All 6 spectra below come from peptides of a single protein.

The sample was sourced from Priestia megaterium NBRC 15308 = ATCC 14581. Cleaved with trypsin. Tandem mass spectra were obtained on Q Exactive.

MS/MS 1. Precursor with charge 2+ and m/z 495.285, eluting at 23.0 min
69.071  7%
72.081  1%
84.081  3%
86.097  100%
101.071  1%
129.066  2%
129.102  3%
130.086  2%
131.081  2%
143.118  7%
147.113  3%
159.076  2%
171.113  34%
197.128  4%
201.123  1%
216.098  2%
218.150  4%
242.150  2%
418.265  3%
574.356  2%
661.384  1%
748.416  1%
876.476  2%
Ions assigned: 147.11: y1 +K | 218.15: y2 +A | 418.27: y4 +SI | 574.36: y6 +GV | 661.38: y7 +S | 748.42: y8 +S | 876.48: y10 +GA | 171.11: b2 +IG | 242.15: b3 +A | 129.10: y1-H2O | 130.09: y1-NH3 | 201.12: y2-NH3 | 143.12: a2 | 101.07: internal GA-CO | 129.07: internal GA | 131.08: internal AS-CO | 159.08: internal AS | 216.10: internal GAS | 72.08: immonium V | 84.08: immonium K-NH3 | 86.10: immonium L/I
Candidates:
#1 IGASSGVSIAK | very high, 99%

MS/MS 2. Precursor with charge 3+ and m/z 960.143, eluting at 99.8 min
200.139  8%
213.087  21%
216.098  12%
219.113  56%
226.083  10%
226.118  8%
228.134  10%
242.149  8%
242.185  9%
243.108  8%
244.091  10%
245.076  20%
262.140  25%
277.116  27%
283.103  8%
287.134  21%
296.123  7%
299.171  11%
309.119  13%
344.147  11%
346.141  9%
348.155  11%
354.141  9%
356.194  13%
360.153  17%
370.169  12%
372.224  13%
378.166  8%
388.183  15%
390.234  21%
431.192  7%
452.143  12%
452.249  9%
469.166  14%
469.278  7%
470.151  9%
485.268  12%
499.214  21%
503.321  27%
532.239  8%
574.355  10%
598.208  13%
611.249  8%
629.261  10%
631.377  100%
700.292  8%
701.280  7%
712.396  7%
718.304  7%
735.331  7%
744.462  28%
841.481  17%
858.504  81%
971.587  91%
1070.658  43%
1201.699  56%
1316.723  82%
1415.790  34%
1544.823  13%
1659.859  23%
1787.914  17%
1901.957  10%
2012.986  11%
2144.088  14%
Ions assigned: 262.14: y2 +DK | 390.23: y3 +K | 503.32: y4 +L | 574.36: y5 +A | 631.38: y6 +G | 744.46: y7 +I | 858.50: y8 +N | 971.59: y9 +I | 1070.66: y10 +V | 1201.70: y11 +M | 1316.72: y12 +D | 1415.79: y13 +V | 1544.82: y14 +E | 1659.86: y15 +D | 1787.91: y17 +GA | 1901.96: y18 +N | 2144.09: y20 +IE | 219.11: b2 +AF | 348.16: b3 +E | 735.33: b7 | 372.22: y3-H2O | 841.48: y8-NH3 | 2012.99: y19-H2O | 431.19: b4-H2O | 532.24: b5-H2O | 718.30: b7-NH3 | 200.14: internal IN-CO | 216.10: internal TN | 226.08: internal EN-H2O | 228.13: internal IN | 242.15: internal IGA | 242.19: internal LK | 243.11: internal NGA | 244.09: internal EN | 245.08: internal DE | 277.12: internal FE | 287.13: internal TNA | 299.17: internal NAI | 344.15: internal DEV | 346.14: internal VDM | 356.19: internal NIGA | 360.15: internal FET-H2O | 378.17: internal FET | 388.18: internal TTNA
Candidates:
#1 AFETTNAIENGADEVDMVINIGALKDK | very high, 99%

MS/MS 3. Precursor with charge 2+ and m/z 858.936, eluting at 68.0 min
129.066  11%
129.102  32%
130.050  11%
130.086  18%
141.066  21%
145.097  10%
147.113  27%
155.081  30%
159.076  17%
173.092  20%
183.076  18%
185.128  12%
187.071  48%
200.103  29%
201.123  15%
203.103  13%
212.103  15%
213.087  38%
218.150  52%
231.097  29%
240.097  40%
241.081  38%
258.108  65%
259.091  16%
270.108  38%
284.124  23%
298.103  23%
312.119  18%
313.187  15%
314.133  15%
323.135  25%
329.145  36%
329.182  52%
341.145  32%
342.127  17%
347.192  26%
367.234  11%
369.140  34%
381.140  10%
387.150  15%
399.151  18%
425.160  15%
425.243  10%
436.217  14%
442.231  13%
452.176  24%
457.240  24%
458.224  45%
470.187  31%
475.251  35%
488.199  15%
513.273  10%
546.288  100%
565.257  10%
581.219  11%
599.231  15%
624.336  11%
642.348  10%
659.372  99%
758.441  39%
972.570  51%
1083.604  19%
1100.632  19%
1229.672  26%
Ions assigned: 147.11: y1 +K | 218.15: y2 +A | 347.19: y3 +E | 475.25: y4 +Q | 546.29: y5 +A | 659.37: y6 +L | 758.44: y7 +V | 972.57: y9 +IT | 1100.63: y10 +Q | 1229.67: y11 +E | 187.07: b2 +AD | 258.11: b3 +A | 488.20: b5 +TE | 129.10: y1-H2O | 130.09: y1-NH3 | 201.12: y2-NH3 | 329.18: y3-H2O | 457.24: y4-H2O | 458.22: y4-NH3 | 642.35: y6-NH3 | 1083.60: y10-NH3 | 240.10: b3-H2O | 341.15: b4-H2O | 470.19: b5-H2O | 599.23: b6-H2O | 159.08: a2 | 145.10: internal AT-CO | 155.08: internal AT-H2O | 173.09: internal AT | 185.13: internal LA | 200.10: internal AQ | 203.10: internal TE-CO | 213.09: internal TE-H2O | 231.10: internal TE | 241.08: internal EE-H2O | 259.09: internal EE | 313.19: internal LAQ | 329.15: internal AQE | 369.14: internal EEQ-H2O | 387.15: internal EEQ | 442.23: internal LAQE
Candidates:
#1 ADATEEQITVLAQEAK | very high, 98%

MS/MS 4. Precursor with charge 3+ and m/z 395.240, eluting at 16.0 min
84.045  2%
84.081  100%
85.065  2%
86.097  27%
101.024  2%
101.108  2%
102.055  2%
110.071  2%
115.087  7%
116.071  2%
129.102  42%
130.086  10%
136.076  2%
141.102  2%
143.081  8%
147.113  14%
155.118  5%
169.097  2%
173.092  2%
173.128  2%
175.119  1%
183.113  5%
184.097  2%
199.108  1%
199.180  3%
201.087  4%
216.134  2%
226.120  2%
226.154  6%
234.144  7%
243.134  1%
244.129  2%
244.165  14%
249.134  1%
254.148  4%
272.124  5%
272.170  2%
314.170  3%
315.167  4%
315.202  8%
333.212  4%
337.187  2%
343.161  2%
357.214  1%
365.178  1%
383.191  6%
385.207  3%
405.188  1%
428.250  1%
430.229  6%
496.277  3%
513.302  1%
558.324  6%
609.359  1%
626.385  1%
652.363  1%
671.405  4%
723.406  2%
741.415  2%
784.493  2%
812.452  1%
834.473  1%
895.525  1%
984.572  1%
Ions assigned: 147.11: y1 +K | 244.17: y2 +P | 315.20: y3 +A | 430.23: y4 +D | 558.32: y5 +K | 671.41: y6 +L | 784.49: y7 +L | 984.57: y9 +AE | 513.30: b5 | 626.39: b6 +L | 129.10: y1-H2O | 130.09: y1-NH3 | 226.15: y2-H2O | 895.53: y8-H2O | 183.11: b2-NH3 | 254.15: b3-NH3 | 383.19: b4-NH3 | 496.28: b5-NH3 | 609.36: b6-NH3 | 101.11: a1 | 272.12: internal AAE | 314.17: internal AEL | 315.17: internal KDA | 357.21: internal LKD | 385.21: internal AAEL | 428.25: internal LKDA | 84.05: immonium E-H2O | 84.08: immonium K-NH3 | 86.10: immonium L/I | 102.06: immonium E
Candidates:
#1 KAAELLKDAPK | very high, 99%

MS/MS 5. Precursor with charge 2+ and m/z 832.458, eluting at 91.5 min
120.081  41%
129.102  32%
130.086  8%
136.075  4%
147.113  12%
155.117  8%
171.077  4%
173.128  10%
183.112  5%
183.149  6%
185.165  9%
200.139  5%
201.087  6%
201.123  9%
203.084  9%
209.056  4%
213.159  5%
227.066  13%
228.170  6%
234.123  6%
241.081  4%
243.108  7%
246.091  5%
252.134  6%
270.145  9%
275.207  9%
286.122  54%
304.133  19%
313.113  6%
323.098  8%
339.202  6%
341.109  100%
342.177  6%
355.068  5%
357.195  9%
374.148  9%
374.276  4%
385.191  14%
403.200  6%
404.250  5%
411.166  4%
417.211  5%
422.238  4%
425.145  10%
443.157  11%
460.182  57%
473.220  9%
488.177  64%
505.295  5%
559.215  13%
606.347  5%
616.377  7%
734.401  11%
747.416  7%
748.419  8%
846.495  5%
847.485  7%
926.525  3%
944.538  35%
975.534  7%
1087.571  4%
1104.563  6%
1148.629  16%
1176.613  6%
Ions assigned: 147.11: y1 +K | 404.25: y4 +SAV | 505.30: y5 +T | 606.35: y6 +T | 734.40: y8 +GA | 847.49: y9 +L | 944.54: y10 +P | 1148.63: y12 +GF | 203.08: b2 +VC | 304.13: b3 +T | 403.20: b4 +V | 129.10: y1-H2O | 130.09: y1-NH3 | 228.17: y2-H2O | 926.53: y10-H2O | 286.12: b3-H2O | 385.19: b4-H2O | 339.20: internal PLGA | 120.08: immonium F
Candidates:
#1 VCTVIGFPLGATTSAVK | very high, 99%

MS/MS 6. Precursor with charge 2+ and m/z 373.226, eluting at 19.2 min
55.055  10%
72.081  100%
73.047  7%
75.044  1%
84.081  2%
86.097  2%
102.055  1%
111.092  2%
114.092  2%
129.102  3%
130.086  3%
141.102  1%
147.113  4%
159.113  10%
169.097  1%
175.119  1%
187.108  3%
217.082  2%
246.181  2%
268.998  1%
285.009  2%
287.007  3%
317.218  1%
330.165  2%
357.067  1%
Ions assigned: 147.11: y1 +K | 246.18: y2 +V | 317.22: y3 +A | 187.11: b2 +VS | 129.10: y1-H2O | 130.09: y1-NH3 | 169.10: b2-H2O | 159.11: a2 | 217.08: internal SE | 330.17: internal SEL | 72.08: immonium V | 84.08: immonium K-NH3 | 86.10: immonium L/I | 102.06: immonium E
Candidates:
#1 VSELAVK | high, 95%

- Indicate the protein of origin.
  Deoxyribose-phosphate aldolase (deoC, A0A0B6A9R5).

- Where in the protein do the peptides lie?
  ADATEEQITVLAQEAK (16-31), KAAELLKDAPK (47-57), VCTVIGFPLGATTSAVK (60-76), AFETTNAIENGADEVDMVINIGALKDK (77-103), VSELAVK (142-148), IGASSGVSIAK (206-216).

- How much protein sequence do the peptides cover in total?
  Coverage 40% (89/224 residues).